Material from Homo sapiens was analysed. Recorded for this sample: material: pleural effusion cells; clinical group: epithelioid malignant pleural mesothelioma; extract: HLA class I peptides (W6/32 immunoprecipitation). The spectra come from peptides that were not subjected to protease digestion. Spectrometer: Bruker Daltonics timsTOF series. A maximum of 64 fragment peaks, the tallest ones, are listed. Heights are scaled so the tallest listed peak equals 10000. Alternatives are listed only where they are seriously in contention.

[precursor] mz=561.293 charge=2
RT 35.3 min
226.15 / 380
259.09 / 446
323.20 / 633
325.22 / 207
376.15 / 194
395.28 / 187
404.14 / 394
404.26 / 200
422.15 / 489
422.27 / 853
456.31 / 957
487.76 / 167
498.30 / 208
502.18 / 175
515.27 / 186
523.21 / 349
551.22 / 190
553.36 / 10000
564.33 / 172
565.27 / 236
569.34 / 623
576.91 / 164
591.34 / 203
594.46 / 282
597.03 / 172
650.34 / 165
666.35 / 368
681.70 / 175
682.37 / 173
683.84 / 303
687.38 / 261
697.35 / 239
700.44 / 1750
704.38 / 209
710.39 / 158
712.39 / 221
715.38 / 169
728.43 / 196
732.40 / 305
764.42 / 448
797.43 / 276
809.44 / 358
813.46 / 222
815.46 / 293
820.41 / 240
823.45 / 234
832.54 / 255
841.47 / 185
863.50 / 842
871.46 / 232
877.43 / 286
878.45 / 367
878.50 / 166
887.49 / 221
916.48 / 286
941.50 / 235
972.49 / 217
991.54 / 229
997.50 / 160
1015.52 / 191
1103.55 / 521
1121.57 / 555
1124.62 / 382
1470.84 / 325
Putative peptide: EEYFPPKVL
Conf.: secure
PTMs: none
Formula: C55H80N10O15
Theoretical neutral mass: 1120.5805 Da
Explained intensity: 57%
Protein: C5a anaphylatoxin chemotactic receptor 1 (C5AR1, P21730)
Location: 179-187
Organism: Homo sapiens
Stretches of unproven order: P6-L9
Identified fragments:
226.15 → int PK
259.09 → b(2)
323.20 → int PPK
325.22 → int PKV
404.14 → b(3)-H2O
422.15 → b(3)
456.31 → y(4)
487.76 → y(8)-H2O^2
551.22 → b(4)-H2O
553.36 → y(5)
700.44 → y(6)
863.50 → y(7)
972.49 → b(8)-H2O
1121.57 → parent